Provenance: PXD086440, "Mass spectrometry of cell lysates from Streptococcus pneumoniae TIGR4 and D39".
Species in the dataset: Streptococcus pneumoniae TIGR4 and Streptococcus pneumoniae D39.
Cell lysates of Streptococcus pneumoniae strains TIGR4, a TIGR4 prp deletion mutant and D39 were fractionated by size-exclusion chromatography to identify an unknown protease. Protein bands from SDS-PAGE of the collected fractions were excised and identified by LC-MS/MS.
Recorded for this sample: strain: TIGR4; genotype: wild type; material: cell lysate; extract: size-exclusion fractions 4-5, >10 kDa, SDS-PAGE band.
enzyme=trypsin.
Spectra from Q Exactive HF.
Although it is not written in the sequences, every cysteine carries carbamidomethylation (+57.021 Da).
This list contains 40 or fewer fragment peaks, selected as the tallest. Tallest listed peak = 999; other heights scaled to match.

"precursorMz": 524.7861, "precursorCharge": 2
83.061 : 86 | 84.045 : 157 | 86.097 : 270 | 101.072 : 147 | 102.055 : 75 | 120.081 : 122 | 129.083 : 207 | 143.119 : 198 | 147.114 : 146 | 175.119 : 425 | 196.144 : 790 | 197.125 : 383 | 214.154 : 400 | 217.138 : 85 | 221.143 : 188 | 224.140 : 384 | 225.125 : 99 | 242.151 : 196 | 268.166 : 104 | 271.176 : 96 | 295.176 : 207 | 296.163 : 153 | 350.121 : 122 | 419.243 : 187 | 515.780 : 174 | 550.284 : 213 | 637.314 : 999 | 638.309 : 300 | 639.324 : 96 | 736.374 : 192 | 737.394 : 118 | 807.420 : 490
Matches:
1. QLAVSMMIR - very high
Calculated monoisotopic mass: 1047.5569 Da | Error: +0.7 ppm | Share of listed intensity explained: 60% | Protein: Aminopeptidase (pepN, A0A0H2ZN13) | Protein positions: 638-646 | Observed mass: 1047.558 Da | Residues whose order the peaks leave open: Q1-L2, A3-V4, M7-I8
Peak identities: 637.314 = y5 | 807.420 = y7 | 175.119 = y1 | 214.154 = a2 | 224.140 = b2-H2O | 86.097 = Imm-L/I | 550.284 = y4 | 295.176 = b3-H2O | 242.151 = b2 | 419.243 = y3 | 515.780 = precursor-H2O++ | 84.045 = Imm-Q-NH3 | 296.163 = b3-NH3 | 101.072 = a1 | 350.121 = int SMM | 225.125 = b2-NH3 | 271.176 = y2-NH3